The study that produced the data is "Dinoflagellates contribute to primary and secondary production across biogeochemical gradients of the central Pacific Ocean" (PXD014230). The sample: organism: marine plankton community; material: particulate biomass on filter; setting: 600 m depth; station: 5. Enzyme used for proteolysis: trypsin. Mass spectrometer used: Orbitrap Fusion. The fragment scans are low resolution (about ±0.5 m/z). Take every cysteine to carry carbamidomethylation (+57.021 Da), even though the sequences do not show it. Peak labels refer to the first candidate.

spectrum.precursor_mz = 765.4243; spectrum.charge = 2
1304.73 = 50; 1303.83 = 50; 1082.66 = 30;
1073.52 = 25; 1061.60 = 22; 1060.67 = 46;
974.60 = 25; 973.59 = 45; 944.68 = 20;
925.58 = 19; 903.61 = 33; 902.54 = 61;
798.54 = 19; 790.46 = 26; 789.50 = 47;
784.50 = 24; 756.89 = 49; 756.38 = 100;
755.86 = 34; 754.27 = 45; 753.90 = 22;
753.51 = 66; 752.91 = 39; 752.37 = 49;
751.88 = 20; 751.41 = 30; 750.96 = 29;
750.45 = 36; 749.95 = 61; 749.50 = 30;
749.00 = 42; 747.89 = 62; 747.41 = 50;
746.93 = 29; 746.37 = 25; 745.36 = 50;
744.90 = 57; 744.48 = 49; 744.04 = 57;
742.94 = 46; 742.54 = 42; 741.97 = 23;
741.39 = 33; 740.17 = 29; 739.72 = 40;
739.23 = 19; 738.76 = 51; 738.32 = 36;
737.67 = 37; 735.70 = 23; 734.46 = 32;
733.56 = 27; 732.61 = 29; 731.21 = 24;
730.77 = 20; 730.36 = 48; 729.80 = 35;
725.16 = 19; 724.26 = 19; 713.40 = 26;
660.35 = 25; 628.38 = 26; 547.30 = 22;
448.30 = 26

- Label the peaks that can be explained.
  m/z 448.30: y4
m/z 547.30: y5 +V
m/z 660.35: y6 +I
m/z 789.50: y7 +E
m/z 902.54: y8 +L
m/z 973.59: y9 +A
m/z 1060.67: y10 +S
m/z 1303.83: y12 +DQ
m/z 628.38: b6
m/z 741.39: b7 +L
m/z 1082.66: b10 +EIV
m/z 756.38: precursor-H2O 2+
m/z 790.46: y7 13C
m/z 903.61: y8 13C
m/z 974.60: y9 13C
m/z 1061.60: y10 13C
m/z 1304.73: y12 13C

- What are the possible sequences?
  1. LIDQSALEIVETAK (prob. 0.99)

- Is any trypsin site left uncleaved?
  Zero.

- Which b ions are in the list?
  b6, b7 and b10.